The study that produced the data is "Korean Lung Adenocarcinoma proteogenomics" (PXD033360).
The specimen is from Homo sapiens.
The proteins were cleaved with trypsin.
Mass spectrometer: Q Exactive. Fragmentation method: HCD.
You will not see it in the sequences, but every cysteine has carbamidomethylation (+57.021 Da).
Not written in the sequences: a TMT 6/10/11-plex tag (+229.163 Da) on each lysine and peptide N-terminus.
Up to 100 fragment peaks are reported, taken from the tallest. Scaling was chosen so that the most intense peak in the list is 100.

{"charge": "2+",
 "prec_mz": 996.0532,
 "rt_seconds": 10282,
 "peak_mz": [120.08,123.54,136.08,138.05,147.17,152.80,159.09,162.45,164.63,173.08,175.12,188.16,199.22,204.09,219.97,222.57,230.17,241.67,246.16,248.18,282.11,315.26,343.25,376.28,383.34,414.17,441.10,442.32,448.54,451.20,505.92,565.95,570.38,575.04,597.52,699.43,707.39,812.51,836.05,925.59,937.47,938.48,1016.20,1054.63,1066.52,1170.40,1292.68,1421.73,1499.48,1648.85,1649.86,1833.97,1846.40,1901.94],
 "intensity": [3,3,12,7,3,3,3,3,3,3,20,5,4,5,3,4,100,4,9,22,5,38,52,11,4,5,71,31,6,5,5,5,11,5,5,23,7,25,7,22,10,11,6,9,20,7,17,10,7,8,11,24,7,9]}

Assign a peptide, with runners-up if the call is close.
#1 IVQELLETEQAYVAR: high

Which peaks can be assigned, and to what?
m/z 175.12: y1
m/z 246.16: y2
m/z 707.39: y6
m/z 937.47: y8
m/z 1066.52: y9
m/z 1292.68: y11
m/z 1421.73: y12
m/z 1648.85: y14
m/z 343.25: b1
m/z 442.32: b2
m/z 570.38: b3
m/z 699.43: b4
m/z 812.51: b5
m/z 925.59: b6
m/z 1054.63: b7
m/z 315.26: a1
m/z 136.08: imm Y
m/z 230.17: cleaved tag
m/z 938.48: y8 M+1
m/z 1649.86: y14 M+1

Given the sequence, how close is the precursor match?
Since the calculated m/z is 996.0542, the error works out to -1.0 ppm.

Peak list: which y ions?
y1, y2, y6, y8, y9, y11, y12 and y14.

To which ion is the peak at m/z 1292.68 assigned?
The peak at m/z 1292.68 is y11: the last 11 residues (LLETEQAYVAR), charge 1+.

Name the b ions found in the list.
b1, b2, b3, b4, b5, b6 and b7.